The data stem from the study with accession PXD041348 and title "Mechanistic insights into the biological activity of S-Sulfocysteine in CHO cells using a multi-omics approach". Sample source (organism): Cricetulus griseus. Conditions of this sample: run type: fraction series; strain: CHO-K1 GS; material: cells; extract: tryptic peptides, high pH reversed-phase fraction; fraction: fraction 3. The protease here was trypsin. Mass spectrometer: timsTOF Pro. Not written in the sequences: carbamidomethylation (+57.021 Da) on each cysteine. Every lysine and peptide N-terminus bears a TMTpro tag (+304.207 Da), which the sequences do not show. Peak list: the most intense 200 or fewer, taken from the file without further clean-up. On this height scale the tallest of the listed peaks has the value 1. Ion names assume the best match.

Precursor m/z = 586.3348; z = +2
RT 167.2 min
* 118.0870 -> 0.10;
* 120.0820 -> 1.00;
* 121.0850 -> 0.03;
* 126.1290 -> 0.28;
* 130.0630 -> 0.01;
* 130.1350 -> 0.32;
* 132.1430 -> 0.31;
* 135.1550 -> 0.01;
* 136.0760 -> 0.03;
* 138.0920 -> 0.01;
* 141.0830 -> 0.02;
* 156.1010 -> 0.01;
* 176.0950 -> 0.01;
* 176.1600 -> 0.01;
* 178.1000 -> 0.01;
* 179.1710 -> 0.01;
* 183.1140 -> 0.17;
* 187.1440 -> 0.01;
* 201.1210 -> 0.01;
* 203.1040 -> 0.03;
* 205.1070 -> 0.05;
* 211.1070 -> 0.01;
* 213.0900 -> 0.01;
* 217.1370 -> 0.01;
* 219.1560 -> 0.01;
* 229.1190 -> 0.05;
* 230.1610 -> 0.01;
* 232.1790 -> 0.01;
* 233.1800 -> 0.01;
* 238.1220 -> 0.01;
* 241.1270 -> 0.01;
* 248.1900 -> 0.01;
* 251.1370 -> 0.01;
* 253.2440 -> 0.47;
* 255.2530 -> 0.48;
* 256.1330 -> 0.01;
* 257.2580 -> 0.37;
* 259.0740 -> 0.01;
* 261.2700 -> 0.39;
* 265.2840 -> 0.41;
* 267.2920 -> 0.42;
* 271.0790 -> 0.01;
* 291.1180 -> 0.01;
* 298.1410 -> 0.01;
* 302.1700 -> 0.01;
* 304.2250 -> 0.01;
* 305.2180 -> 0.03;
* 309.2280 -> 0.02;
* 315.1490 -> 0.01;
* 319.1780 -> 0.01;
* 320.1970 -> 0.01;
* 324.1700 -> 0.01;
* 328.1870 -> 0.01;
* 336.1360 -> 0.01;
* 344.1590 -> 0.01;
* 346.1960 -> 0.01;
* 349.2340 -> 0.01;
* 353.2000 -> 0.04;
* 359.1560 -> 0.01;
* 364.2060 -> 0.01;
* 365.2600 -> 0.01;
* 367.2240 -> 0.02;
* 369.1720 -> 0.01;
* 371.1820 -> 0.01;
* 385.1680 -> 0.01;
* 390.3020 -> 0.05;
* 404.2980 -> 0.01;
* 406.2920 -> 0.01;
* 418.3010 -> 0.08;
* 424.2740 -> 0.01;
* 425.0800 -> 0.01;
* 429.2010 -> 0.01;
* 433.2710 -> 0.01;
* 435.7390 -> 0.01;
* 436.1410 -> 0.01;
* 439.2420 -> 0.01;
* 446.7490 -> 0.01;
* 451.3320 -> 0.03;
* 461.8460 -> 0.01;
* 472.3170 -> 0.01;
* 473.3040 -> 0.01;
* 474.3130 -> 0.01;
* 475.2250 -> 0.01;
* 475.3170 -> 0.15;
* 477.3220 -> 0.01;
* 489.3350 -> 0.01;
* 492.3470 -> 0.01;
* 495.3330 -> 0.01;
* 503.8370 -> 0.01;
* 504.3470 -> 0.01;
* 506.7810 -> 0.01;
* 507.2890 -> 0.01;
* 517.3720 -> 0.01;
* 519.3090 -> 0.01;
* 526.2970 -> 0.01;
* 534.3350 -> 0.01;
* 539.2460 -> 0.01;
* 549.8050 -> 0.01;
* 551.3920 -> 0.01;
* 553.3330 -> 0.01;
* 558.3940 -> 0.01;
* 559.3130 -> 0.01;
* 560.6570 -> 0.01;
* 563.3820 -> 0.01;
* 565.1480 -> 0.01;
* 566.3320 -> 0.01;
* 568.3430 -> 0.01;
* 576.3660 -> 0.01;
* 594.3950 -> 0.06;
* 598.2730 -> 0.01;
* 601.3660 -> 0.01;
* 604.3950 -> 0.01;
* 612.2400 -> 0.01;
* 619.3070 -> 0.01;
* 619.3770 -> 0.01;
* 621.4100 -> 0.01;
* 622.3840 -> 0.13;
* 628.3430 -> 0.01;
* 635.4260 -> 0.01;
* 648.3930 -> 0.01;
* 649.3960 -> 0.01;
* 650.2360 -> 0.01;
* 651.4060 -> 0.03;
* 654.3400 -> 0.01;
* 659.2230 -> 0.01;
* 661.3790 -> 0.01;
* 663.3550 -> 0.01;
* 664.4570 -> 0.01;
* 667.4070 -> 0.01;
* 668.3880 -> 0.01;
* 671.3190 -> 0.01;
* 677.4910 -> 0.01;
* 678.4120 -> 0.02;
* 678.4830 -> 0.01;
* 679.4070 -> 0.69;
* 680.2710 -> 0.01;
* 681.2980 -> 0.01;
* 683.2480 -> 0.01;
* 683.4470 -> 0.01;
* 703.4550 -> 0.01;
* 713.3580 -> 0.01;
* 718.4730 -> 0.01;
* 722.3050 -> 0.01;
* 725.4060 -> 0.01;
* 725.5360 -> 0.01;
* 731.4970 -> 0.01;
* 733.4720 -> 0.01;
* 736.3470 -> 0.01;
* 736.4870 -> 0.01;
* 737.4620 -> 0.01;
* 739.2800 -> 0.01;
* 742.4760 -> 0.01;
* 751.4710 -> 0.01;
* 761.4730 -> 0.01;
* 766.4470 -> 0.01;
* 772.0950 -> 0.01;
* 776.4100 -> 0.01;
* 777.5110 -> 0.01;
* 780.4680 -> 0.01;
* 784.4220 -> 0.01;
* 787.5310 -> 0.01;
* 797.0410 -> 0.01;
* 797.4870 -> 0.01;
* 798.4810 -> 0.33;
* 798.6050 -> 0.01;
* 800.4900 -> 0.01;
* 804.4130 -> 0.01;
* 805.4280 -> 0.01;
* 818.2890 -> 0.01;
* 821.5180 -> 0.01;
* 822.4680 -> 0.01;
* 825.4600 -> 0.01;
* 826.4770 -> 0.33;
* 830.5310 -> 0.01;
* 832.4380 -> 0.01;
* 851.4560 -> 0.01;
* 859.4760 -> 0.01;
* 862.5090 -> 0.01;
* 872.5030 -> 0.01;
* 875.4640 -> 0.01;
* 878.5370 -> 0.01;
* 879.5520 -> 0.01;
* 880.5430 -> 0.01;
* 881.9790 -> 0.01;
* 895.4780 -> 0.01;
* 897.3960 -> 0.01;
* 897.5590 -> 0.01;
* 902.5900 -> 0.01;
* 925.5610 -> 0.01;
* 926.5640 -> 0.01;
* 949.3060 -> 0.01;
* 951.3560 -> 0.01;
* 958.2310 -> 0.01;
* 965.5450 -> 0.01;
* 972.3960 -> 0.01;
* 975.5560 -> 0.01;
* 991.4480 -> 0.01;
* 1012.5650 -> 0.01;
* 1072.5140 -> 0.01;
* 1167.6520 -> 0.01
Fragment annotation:
- 120.0820: Imm-F
- 679.4070: b4
- 826.4770: b5
- 798.4810: a5
- 130.1350: tag reporter
- 132.1430: tag reporter
- 126.1290: tag reporter
- 475.3170: b2
- 622.3840: b3
- 118.0870: y1
- 418.3010: b1
- 594.3950: a3
- 390.3020: a1
- 229.1190: y2-H2O
- 121.0850: Imm-F isotope
- 925.5610: b6
- 135.1550: tag reporter
- 926.5640: b6 isotope
- 328.1870: y3-H2O
- 346.1960: y3
First choice: LGFGFVEV (0.99)
Mods: only the fixed ones | Theoretical neutral mass: 1170.6610 Da | Protein's organism: Cricetulus griseus | Specificity: one end was not made by the enzyme | Residues the ladder does not order: none